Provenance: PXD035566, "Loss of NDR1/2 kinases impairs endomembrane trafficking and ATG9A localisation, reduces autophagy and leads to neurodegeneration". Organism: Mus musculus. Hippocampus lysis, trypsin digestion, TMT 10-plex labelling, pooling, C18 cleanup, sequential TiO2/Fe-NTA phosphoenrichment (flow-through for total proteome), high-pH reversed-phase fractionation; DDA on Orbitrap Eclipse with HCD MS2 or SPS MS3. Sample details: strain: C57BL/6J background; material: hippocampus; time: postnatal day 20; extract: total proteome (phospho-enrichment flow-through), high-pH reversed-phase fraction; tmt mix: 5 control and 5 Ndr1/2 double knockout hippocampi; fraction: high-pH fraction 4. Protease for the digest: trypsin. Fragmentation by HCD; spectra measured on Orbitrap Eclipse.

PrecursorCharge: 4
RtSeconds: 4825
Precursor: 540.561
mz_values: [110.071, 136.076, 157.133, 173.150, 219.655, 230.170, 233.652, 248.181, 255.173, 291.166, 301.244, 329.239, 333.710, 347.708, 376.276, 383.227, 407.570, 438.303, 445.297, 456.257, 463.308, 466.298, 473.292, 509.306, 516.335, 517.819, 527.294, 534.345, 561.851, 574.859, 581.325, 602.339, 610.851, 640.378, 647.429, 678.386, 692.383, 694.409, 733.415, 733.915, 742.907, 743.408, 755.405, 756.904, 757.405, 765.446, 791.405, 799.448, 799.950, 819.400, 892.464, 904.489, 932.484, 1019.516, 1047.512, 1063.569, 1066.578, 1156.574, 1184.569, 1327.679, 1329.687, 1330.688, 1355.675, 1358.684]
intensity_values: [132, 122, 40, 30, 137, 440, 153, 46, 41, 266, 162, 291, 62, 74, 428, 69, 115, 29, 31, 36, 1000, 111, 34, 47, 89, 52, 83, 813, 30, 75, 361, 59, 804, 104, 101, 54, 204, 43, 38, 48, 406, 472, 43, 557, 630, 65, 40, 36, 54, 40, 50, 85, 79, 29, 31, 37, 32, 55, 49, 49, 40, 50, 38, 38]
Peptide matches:
1) [TMT6plex]-VHDLALRADYEIASK[TMT6plex] | secure, 99%
Modifications: a TMT 6/10/11-plex tag on the N-terminus and a TMT 6/10/11-plex tag on K15
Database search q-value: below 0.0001
Source protein: Putative RNA-binding protein Luc7-like 2 (Luc7l2, Q7TNC4)
Residues: 62-76
Stretches of unproven order: L6-R7, A8-D9
Annotation: 376.276 y1 | 463.308 y2 | 534.345 y3 | 647.429 y4 | 733.415 y11++ | 329.239 b1 | 466.298 b2 | 233.652 b2++ | 581.325 b3 | 291.166 b3++ | 694.409 b4 | 347.708 b4++ | 765.446 b5 | 383.227 b5++ | 517.819 b7++ | 610.851 b9++ | 407.570 b9+++ | 692.383 b10++ | 756.904 b11++ | 445.297 y2-H2O | 516.335 y3-H2O | 509.306 b7-NH3++ | 602.339 b9-NH3++ | 301.244 a1 | 438.303 a2 | 456.257 internal-LRAD | 110.071 immonium H | 136.076 immonium Y | 230.170 intact tag | 733.915 y11++ isotope | 757.405 b11++ isotope